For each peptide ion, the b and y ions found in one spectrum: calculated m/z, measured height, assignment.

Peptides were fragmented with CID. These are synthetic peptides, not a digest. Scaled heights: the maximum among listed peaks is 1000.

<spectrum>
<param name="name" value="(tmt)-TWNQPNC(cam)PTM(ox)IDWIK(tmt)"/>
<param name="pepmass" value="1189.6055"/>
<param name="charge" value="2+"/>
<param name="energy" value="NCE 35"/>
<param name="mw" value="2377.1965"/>
<moz>376.276 489.360 517.297 631.340 675.439 759.399 790.466 810.410 856.451 874.439 903.550 970.494 1024.500 1050.586 1130.525 1151.633 1227.578 1248.686 1328.625 1408.717 1475.661 1522.760 1588.745 1619.812 1703.772 1747.871 1861.914 1889.851</moz>
<int>190 110 80 220 1000 780 200 50 20 10 110 170 30 40 320 20 10 180 80 60 40 30 70 430 350 20 40 50</int>
<ann>"y1" "y2" "b2" "b3" "y3" "b4" "y4" "y11^2" "b5" "y12^2" "y5" "b6" "y14^2" "y6" "b7" "y7" "b8" "y8" "b9" "y9" "b10" "y10" "b11" "y11" "b12" "y12" "y13" "b13"</ann>
</spectrum>

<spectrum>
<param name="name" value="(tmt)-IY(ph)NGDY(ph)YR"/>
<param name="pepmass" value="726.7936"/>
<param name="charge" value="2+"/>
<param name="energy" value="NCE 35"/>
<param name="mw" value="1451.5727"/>
<moz>338.182 343.254 348.623 377.134 555.670 581.212 586.284 696.239 700.327 753.260 757.348 867.303 872.375 1110.333 1115.405 1278.468</moz>
<int>90 150 10 60 30 990 120 380 360 170 80 140 1000 140 160 240</int>
<ann>"y2" "b1" "y4^2" "y5^2" "y7^2" "y3" "b2" "y4" "b3" "y5" "b4" "y6" "b5" "y7" "b6" "b7"</ann>
</spectrum>

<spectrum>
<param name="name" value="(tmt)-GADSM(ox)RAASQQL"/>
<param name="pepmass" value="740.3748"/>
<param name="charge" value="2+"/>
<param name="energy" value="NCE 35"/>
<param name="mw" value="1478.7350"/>
<moz>260.160 287.192 358.229 388.219 432.216 467.734 473.256 475.251 503.253 504.251 546.288 560.288 561.764 597.283 610.798 617.325 674.827 773.426 863.424 934.461 1005.498 1007.494 1122.521 1193.558 1220.589</moz>
<int>10 20 70 10 50 40 1000 40 10 50 20 30 20 10 80 50 190 40 50 40 30 650 30 20 30</int>
<ann>"y2" "b1" "b2" "y3" "b6^2" "b7^2" "b3" "y4" "b8^2" "y9^2" "y5" "b4" "y10^2" "y11^2" "b10^2" "y6" "b11^2" "y7" "b6" "b7" "b8" "y9" "y10" "y11" "b10"</ann>
</spectrum>

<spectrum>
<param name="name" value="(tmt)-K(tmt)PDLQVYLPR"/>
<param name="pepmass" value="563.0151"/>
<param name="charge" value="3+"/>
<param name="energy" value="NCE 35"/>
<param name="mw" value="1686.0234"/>
<moz>175.119 272.172 294.218 385.256 400.258 456.800 520.829 548.319 550.809 570.363 587.428 647.388 651.895 708.437 756.963 775.446 888.530 1100.610</moz>
<int>10 30 120 20 1000 70 320 110 20 150 70 90 310 160 50 60 400 110</int>
<ann>"y1" "y2" "b1^2" "y3" "b3^2" "b4^2" "b5^2" "y4" "y9^2" "b6^2" "b1" "y5" "b7^2" "b8^2" "b9^2" "y6" "y7" "y9"</ann>
</spectrum>

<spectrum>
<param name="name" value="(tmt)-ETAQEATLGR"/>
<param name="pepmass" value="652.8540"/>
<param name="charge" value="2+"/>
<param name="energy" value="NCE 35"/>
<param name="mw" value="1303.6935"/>
<moz>232.140 345.224 359.213 446.272 460.260 473.751 517.309 531.298 646.352 659.356 774.410 788.399 845.448 859.436 946.495 960.484 1073.568 1130.589</moz>
<int>62 75 400 75 225 12 1000 312 100 363 162 1000 337 413 875 425 150 312</int>
<ann>"y2" "y3" "b1" "y4" "b2" "y9^2" "y5" "b3" "y6" "b4" "y7" "b5" "y8" "b6" "y9" "b7" "b8" "b9"</ann>
</spectrum>

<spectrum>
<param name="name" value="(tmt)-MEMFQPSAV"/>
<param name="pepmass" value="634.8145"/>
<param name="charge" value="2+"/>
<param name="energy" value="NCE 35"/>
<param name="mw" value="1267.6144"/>
<moz>276.155 373.208 490.253 501.267 768.362 896.421 1080.506</moz>
<int>12 536 60 48 71 1000 24</int>
<ann>"y3" "y4" "b2" "y5" "b4" "b5" "b7"</ann>
</spectrum>

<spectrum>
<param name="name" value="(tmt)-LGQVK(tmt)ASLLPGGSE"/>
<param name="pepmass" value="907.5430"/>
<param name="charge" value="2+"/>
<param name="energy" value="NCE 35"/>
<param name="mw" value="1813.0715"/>
<moz>343.254 400.276 446.188 528.334 559.272 571.869 594.345 627.403 628.411 672.356 684.953 733.479 736.420 759.388 761.990 790.500 830.425 834.016 984.661 1055.698 1142.730 1187.683 1255.814 1286.752 1368.898 1471.832</moz>
<int>30 20 290 80 70 240 10 70 500 10 1000 50 20 20 90 110 30 340 60 50 50 50 170 30 500 40</int>
<ann>"b1" "b2" "y5" "b3" "y6" "b7^2" "y10^2" "b4" "b8^2" "y7" "b9^2" "b10^2" "y13^2" "y8" "b11^2" "b12^2" "y9" "b13^2" "b5" "b6" "b7" "y10" "b8" "y11" "b9" "y13"</ann>
</spectrum>

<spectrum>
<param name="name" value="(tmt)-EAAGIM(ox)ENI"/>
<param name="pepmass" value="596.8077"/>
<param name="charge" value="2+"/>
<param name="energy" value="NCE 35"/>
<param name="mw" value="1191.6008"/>
<moz>246.145 359.213 375.187 430.250 501.287 522.223 558.308 635.307 671.393 692.328 763.365 818.428 834.403 947.471 1061.513</moz>
<int>86 86 136 235 321 840 74 25 1000 99 123 618 49 333 99</int>
<ann>"y2" "b1" "y3" "b2" "b3" "y4" "b4" "y5" "b5" "y6" "y7" "b6" "y8" "b7" "b8"</ann>
</spectrum>

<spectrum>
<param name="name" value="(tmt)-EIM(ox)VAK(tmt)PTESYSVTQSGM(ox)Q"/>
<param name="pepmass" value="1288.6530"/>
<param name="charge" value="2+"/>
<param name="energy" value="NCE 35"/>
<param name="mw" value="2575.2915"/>
<moz>619.332 667.272 718.401 789.438 853.372 905.987 955.521 1006.045 1070.074 1103.467 1113.590 1142.101 1146.696 1215.619 1344.796 1430.610 1473.839 1560.871 1723.934 1787.868 1810.966 1858.905 1910.035 1957.974</moz>
<int>59 177 118 177 59 118 177 118 471 118 294 235 1000 471 59 647 294 59 294 235 118 118 412 59</int>
<ann>"b3" "y6" "b4" "b5" "y8" "b12^2" "b13^2" "b14^2" "b15^2" "y10" "b16^2" "b17^2" "b6" "b18^2" "b8" "y13" "b9" "b10" "b11" "y14" "b12" "y15" "b13" "y16"</ann>
</spectrum>

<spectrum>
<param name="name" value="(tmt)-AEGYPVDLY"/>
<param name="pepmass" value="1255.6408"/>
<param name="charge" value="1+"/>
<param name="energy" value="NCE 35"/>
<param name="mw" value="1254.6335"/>
<moz>430.250 487.271 606.313 650.335 747.387 846.456 961.483 1074.567</moz>
<int>80 110 30 440 40 120 1000 320</int>
<ann>"b2" "b3" "y5" "b4" "b5" "b6" "b7" "b8"</ann>
</spectrum>